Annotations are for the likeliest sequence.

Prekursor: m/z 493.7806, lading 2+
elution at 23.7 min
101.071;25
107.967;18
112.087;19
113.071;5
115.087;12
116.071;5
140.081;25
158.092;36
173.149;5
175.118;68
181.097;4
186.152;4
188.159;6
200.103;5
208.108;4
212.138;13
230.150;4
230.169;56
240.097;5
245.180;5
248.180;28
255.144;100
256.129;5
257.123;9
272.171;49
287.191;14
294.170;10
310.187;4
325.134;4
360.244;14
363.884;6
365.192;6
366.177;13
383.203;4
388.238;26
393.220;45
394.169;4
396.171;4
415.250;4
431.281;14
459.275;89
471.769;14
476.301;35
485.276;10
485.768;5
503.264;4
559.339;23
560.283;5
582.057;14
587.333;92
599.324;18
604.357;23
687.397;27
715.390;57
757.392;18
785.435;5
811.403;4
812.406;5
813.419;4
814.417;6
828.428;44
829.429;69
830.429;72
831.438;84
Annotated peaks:
175.118 → y1
272.171 → y2
599.324 → y5
287.191 → b1
388.238 → b2
459.275 → b3
587.333 → b4
715.390 → b5
158.092 → y1-NH3
255.144 → y2-NH3
383.203 → y3-NH3
360.244 → a2
431.281 → a3
559.339 → a4
687.397 → a5
200.103 → int(AQ)
257.123 → int(QQ)
101.071 → imm. Q
112.087 → imm. R-NH3
230.169 → cleaved tag
Matches:
* [+229.1629]-GTAQQPR	0.99
Error: -4.2 ppm; Intensity explained: 53%; Bonds covered: 6 of 6; Order taken from the database: none

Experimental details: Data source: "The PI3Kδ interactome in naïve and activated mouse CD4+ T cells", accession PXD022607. The biological source of the sample is Mus musculus. Experimental condition: material: CD4+ T cell blasts; extract: streptavidin affinity purification; mixed: p110δ-AviTag vs control pull-down, unstimulated vs TCR-stimulated. The protease here was trypsin. MS instrument: Q Exactive Plus | fragmentation: HCD.